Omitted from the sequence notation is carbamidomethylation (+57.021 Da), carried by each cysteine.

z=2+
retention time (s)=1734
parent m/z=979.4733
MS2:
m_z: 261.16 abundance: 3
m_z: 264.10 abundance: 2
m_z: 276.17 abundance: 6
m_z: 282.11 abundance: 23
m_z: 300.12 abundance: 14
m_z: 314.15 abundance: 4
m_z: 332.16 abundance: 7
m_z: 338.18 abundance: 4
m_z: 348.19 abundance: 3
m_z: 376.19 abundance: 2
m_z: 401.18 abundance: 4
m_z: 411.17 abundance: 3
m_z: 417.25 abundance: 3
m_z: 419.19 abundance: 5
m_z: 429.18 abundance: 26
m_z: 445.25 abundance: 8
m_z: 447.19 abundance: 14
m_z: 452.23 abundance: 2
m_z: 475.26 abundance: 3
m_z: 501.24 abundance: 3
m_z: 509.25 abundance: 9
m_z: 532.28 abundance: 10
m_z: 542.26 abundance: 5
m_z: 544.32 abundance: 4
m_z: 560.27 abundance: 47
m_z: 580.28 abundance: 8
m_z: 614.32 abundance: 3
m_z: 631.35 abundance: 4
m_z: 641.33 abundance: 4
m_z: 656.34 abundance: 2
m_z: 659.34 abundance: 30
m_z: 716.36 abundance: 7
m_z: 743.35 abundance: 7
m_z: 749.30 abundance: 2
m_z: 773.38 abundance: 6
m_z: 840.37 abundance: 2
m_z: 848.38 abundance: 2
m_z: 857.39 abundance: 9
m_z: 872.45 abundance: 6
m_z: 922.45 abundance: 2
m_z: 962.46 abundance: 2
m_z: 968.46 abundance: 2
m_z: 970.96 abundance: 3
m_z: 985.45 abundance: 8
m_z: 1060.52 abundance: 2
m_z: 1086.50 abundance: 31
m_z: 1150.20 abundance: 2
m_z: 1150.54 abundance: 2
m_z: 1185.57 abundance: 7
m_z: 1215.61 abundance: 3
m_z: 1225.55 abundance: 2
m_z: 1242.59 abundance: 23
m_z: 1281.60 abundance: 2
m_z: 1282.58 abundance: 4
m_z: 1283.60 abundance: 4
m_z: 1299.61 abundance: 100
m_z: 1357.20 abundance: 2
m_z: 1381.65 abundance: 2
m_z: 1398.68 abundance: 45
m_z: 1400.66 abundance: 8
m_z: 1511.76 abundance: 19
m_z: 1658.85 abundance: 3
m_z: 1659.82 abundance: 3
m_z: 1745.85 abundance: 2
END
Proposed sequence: DPSFLVGGVTQNYAGNYR, 0.99
PTMs: none; Calculated monoisotopic mass: 1956.9330 Da; Precursor error: -0.5 ppm; From protein: UDP-N-acetylmuramate:L-alanyl-gamma-D-glutamyl-meso-diaminopimelate ligase (mpl, Q1DB17); Residues: 133-150; Taxon: Myxococcus xanthus; Residues the ladder does not order: D1-P2, Y17-R18
Peak annotations: y2 = 338.18, y3 = 452.23, y4 = 509.25, y5 = 580.28, y6 = 743.35, y7 = 857.39, y8 = 985.45, y9 = 1086.50, y10 = 1185.57, y11 = 1242.59, y12 = 1299.61, y13 = 1398.68, y14 = 1511.76, y16 = 1745.85, b3 = 300.12, b4 = 447.19, b5 = 560.27, b6 = 659.34, b7 = 716.36, b8 = 773.38, b9 = 872.45, y11-NH3 = 1225.55, y12-H2O = 1281.60, y12-NH3 = 1282.58, y13-NH3 = 1381.65, b3-H2O = 282.11, b4-H2O = 429.18, b5-H2O = 542.26, b6-H2O = 641.33, a4 = 419.19, a5 = 532.28, a6 = 631.35, precursor-NH3^2 = 970.96, internal FL = 261.16, internal PSF-H2O = 314.15, internal PSF = 332.16, internal SFL = 348.19, internal PSFL = 445.25, internal PSFLV = 544.32

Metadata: The sample comes from Myxococcus xanthus DK 1622. Sample conditions: strain: DK1622 background; material: cells. Proteins were subjected to digestion with trypsin. The instrument was Orbitrap Exploris 480, and the fragmentation method was HCD.